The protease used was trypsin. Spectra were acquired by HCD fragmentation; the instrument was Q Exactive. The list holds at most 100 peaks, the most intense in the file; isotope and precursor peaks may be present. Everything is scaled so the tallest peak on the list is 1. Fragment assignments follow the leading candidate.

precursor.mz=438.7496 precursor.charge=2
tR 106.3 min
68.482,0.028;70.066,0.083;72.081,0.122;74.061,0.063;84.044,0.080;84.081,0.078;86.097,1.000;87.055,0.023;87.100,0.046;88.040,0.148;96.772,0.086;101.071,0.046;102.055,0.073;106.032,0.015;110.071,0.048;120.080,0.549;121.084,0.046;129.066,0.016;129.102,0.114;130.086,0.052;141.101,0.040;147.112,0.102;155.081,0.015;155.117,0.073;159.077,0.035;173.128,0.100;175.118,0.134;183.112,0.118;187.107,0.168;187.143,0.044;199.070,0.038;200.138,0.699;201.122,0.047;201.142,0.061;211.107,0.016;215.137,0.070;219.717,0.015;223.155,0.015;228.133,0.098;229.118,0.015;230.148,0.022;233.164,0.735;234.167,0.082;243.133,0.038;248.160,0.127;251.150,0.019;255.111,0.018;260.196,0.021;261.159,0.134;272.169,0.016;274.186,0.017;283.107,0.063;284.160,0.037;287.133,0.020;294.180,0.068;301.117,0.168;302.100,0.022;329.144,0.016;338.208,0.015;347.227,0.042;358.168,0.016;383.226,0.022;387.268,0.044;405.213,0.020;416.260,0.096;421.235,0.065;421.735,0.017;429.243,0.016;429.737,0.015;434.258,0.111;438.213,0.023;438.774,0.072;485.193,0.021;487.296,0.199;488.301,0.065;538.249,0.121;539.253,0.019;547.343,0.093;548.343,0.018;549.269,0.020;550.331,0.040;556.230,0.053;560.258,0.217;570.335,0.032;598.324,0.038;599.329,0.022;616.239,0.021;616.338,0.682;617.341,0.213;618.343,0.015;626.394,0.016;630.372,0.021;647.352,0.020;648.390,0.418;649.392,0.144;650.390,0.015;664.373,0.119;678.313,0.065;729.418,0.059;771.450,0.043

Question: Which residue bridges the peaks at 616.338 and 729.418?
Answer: That is a gap of 113.080, so it matches leucine or isoleucine (L/I) (residue mass 113.084).

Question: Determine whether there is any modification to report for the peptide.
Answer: No modifications to list.

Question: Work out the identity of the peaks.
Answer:
- 175.118: y1 +R
- 416.260: y4 +GAI
- 487.296: y5 +A
- 616.338: y6 +E
- 729.418: y7 +I
- 261.159: b2 +FI
- 598.324: y6-H2O
- 233.164: a2
- 101.071: int. AG-CO
- 129.066: int. AG
- 215.137: int. IE-CO
- 243.133: int. IE
- 329.144: int. EAGA
- 84.044: imm E-H2O
- 86.097: imm L/I
- 102.055: imm E
- 120.080: imm F
- 87.100: imm L/I isotope
- 121.084: imm F isotope
- 234.167: a2 isotope
- 488.301: y5 isotope
- 599.329: y6-H2O isotope
- 617.341: y6 isotope
- 618.343: y6 2nd isotope

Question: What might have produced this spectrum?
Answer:
1. FIEAGAIR (0.98)

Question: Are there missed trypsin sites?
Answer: None present.